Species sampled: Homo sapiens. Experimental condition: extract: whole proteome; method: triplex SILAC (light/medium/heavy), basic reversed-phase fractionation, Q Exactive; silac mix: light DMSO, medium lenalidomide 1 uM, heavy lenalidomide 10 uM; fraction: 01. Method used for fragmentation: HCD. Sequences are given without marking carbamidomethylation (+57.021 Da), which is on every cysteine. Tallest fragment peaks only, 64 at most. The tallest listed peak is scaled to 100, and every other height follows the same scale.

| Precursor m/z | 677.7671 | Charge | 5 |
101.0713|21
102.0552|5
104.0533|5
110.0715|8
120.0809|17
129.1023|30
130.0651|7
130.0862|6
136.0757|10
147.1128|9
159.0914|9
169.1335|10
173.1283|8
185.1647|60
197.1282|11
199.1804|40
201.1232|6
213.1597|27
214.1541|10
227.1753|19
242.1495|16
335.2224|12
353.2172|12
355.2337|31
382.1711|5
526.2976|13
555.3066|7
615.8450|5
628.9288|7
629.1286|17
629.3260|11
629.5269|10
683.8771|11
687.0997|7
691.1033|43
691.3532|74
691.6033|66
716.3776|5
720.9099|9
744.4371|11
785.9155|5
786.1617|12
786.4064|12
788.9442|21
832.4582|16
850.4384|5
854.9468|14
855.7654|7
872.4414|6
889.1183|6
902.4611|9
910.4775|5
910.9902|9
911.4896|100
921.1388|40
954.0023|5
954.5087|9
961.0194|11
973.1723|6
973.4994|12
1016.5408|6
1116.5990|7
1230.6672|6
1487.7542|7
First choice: LLQLGVPVNDKDDAGWSPLHIAASAGRDEIVK [0.90]
Mods: none | Precursor mass error: +4.5 ppm
Fragment ions: 147.1128 [y1 +K]; 1116.5990 [y11]; 683.8771 [y13(2+) +HI]; 788.9442 [y15(2+) +PL]; 526.2976 [y15(3+)]; 832.4582 [y16(2+) +S]; 555.3066 [y16(3+)]; 954.0023 [y18(2+) +GW]; 855.7654 [y24(3+)]; 921.1388 [y26(3+) +PV]; 973.1723 [y28(3+) +GV]; 227.1753 [b2 +LL]; 355.2337 [b3 +Q]; 129.1023 [y1-18]; 130.0862 [y1-17]; 199.1804 [a2]; 353.2172 [int GVPV]; 101.0713 [immonium Q]; 102.0552 [immonium E]; 110.0715 [immonium H]; 159.0914 [immonium W]; 954.5087 [y18(2+) 13C]; 973.4994 [y28(3+) 13C]